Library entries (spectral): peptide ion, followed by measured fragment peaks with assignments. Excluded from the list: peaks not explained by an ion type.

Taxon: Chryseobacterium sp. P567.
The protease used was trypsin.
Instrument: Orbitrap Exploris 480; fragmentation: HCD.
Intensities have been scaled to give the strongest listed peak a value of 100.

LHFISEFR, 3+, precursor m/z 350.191
- 110.07 : 29 [imm H]
- 112.09 : 4 [imm R-17]
- 120.08 : 49 [imm F]
- 158.09 : 22 [y1-17]
- 175.12 : 46 [y1]
- 189.09 : 9 [int SE-28]
- 199.07 : 4 [int SE-18]
- 217.08 : 8 [int SE]
- 217.11 : 4 [y3-18^2+]
- 223.16 : 13 [a2]
- 251.15 : 100 [b2]
- 257.14 : 10 [int HF-28]
- 285.13 : 19 [int HF]
- 305.16 : 17 [y2-17]
- 322.19 : 95 [y2]
- 370.22 : 15 [a3]
- 380.21 : 11 [b3-18]
- 398.22 : 87 [b3]
- 433.22 : 23 [y3-18]
- 451.23 : 32 [y3]
- 511.30 : 4 [b4]
- 520.25 : 15 [y4-18]
- 538.26 : 31 [y4]
How sure: 99%

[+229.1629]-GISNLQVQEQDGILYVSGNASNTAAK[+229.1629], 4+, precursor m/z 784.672
- 136.08 : 27 [imm Y]
- 228.13 : 14 [int NL]
- 230.17 : 26 [whole tag]
- 240.10 : 13 [int QE-18]
- 258.11 : 13 [int QE]
- 277.15 : 14 [int LY]
- 286.14 : 8 [int DGI]
- 301.11 : 10 [int QDG]
- 376.28 : 55 [y1]
- 400.28 : 15 [b2]
- 447.31 : 78 [y2]
- 487.31 : 9 [b3]
- 518.35 : 61 [y3]
- 601.35 : 85 [b4]
- 619.40 : 29 [y4]
- 714.43 : 45 [b5]
- 733.44 : 22 [y5]
- 803.45 : 11 [y6-17]
- 814.50 : 11 [a6]
- 820.47 : 37 [y6]
- 842.49 : 100 [b6]
- 891.51 : 12 [y7]
- 941.56 : 59 [b7]
- 1062.57 : 9 [y9]
- 1069.62 : 22 [b8]
- 1132.58 : 10 [y10-17]
- 1149.61 : 24 [y10]
- 1198.66 : 15 [b9]
How sure: 99%

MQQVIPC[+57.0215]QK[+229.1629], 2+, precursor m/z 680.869
- 200.14 : 7 [int QV-28]
- 228.13 : 8 [int QV]
- 230.17 : 9 [whole tag]
- 243.08 : 4 [b2-17]
- 257.12 : 6 [int QQ]
- 258.09 : 2 [int PC[+57.0215]]
- 260.11 : 22 [b2]
- 341.22 : 3 [int QVI]
- 356.19 : 3 [int QQV]
- 371.14 : 4 [b3-17]
- 376.28 : 8 [y1]
- 381.21 : 6 [y4^2+]
- 388.17 : 31 [b3]
- 459.24 : 5 [a4]
- 470.21 : 3 [b4-17]
- 487.23 : 13 [b4]
- 504.33 : 8 [y2]
- 664.37 : 8 [y3]
- 761.42 : 100 [y4]
- 874.50 : 14 [y5]
- 973.57 : 3 [y6]
How sure: 99%